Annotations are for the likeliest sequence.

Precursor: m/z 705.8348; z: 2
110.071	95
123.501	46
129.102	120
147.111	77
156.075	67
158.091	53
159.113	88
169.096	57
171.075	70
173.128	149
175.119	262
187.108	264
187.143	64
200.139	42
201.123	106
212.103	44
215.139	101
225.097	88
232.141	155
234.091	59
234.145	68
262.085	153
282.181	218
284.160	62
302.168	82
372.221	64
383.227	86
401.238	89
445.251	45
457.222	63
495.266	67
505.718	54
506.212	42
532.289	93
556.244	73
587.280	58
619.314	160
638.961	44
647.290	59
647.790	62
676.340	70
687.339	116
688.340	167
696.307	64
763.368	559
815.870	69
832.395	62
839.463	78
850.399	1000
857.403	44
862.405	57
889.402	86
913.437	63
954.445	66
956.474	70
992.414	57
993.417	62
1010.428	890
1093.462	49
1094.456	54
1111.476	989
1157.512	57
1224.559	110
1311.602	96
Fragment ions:
850.399 → y9
1111.476 → y11
1010.428 → y10
763.368 → y8
187.108 → b2
175.119 → y1
282.181 → b3-18
688.340 → y7-18
619.314 → y6
232.141 → y2
262.085 → internal TC[Carbamidomethyl]
173.128 → internal SI-28
1224.559 → y12
201.123 → internal SI
215.139 → internal IT
1311.602 → y13
401.238 → b4
159.113 → a2
383.227 → b4-18
302.168 → internal SIT
556.244 → y11(2+)
187.143 → internal IT-28
284.160 → internal SIT-18
832.395 → y9-18
993.417 → y10-18 M+1
647.790 → y13-17(2+)
234.091 → internal TC[Carbamidomethyl]-28
647.290 → y13-18(2+)
992.414 → y10-18
169.096 → b2-18
505.718 → y10(2+)
1094.456 → y11-17
158.091 → y1-17
1093.462 → y11-18
445.251 → y4
Best candidate: VSITC[Carbamidomethyl]SGSSSNVGR
Assignment confidence: firm, 99%
Other possibilities: none found
Precursor mass error: -1.3 ppm | Intensity explained: 77% | Bond coverage: 10 of 13 | Measured neutral mass: 1409.655 Da | Stretches of unproven order: G7-S8, N11-V12

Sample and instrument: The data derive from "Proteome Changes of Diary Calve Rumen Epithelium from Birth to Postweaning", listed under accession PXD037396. The sample was sourced from Bos taurus. Sample details: strain: Holstein; material: rumen epithelium. Enzyme used for proteolysis: trypsin. Precursors were fragmented using HCD; instrument: Q Exactive HF.